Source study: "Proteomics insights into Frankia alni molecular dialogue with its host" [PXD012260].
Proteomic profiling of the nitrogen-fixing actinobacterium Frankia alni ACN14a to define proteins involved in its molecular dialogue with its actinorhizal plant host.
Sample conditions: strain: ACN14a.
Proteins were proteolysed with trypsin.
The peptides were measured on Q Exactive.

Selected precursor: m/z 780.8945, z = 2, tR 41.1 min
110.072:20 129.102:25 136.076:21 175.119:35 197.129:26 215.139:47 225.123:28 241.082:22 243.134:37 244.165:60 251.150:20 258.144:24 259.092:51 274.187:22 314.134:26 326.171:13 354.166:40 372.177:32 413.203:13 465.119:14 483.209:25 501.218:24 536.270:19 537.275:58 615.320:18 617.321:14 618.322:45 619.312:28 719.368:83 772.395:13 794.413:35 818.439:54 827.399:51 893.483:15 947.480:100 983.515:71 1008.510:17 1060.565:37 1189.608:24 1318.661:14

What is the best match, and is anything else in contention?
1) ELEEIEVTGGTEVR 99%

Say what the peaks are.
175.119: y1, 215.139: a2, 225.123: b2-H2O, 241.082: int. EE-H2O, 243.134: b2, 258.144: int. VTG, 259.092: int. EE, 274.187: y2, 354.166: b3-H2O, 372.177: b3, 483.209: b4-H2O, 501.218: b4, 618.322: y6, 719.368: y7, 818.439: y8, 947.480: y9, 1060.565: y10, 1189.608: y11, 1318.661: y12

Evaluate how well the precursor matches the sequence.
Computed m/z 780.8912, giving +4.2 ppm error.

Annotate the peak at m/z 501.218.
The ion at m/z 501.218 is b4, corresponding to the first 4 residues (ELEE), charge 1+.